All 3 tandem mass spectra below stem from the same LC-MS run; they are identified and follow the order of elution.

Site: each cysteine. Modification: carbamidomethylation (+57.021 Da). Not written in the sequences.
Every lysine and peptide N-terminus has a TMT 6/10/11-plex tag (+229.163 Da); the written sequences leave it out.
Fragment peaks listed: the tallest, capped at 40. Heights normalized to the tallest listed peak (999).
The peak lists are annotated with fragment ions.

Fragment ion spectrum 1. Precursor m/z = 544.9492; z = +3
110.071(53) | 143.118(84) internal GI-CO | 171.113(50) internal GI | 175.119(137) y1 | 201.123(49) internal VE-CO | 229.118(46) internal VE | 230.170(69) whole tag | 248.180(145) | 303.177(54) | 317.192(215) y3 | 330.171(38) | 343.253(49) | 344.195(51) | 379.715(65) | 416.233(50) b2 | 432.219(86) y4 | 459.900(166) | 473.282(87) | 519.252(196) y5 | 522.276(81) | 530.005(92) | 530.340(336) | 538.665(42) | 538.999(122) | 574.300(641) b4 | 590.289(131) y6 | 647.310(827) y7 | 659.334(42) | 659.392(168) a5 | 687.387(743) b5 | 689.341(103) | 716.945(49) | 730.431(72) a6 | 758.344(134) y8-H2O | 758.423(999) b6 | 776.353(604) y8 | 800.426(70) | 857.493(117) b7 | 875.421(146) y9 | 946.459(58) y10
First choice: ADTGIAVEGASDAAR - 99%
Matched intensity: 77% | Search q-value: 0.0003

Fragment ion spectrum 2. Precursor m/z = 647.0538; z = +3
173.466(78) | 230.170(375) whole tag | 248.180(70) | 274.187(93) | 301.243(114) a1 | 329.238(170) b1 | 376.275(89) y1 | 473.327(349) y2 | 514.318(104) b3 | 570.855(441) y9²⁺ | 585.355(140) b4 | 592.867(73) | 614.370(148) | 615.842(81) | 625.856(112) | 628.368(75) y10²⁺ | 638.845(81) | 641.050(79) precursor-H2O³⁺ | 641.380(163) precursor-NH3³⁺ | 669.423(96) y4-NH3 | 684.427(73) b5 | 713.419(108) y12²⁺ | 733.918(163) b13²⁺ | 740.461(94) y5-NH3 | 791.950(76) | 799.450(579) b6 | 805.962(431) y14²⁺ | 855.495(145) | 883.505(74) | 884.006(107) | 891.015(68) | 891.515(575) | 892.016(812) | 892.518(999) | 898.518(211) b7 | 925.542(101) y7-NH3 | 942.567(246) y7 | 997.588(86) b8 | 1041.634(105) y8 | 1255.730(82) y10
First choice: VGQAVDVVGQAGRPK - 99%
Matched intensity: 55% | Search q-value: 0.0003

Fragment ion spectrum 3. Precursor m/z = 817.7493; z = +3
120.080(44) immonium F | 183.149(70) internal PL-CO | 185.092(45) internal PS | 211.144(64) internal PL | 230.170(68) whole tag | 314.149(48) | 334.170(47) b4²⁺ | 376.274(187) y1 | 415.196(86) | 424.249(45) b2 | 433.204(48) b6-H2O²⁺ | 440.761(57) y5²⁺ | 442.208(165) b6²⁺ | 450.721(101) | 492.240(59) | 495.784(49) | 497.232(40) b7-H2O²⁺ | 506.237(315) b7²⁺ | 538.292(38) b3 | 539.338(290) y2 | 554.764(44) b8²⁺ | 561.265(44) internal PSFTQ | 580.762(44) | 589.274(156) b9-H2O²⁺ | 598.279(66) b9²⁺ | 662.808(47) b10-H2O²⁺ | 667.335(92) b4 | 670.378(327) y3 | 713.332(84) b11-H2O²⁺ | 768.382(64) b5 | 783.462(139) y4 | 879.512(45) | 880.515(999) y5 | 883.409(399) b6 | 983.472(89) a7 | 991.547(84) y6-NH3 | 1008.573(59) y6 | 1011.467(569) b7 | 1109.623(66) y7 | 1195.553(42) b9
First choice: GHNETDQPSFTQPLMYK - 99%
Matched intensity: 92% | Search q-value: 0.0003

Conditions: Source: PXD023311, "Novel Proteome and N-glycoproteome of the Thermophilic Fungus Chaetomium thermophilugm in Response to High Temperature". The material is from Thermochaetoides thermophila. Sample conditions: strain: CGMCC 3.17990; material: mycelium; medium: CCM medium; time: 3 days growth; temperature: 30, 50 and 55 °C mixed in one TMT set; fraction: 1. enzyme=trypsin. Fragment spectra were generated by HCD and measured on Q Exactive Plus.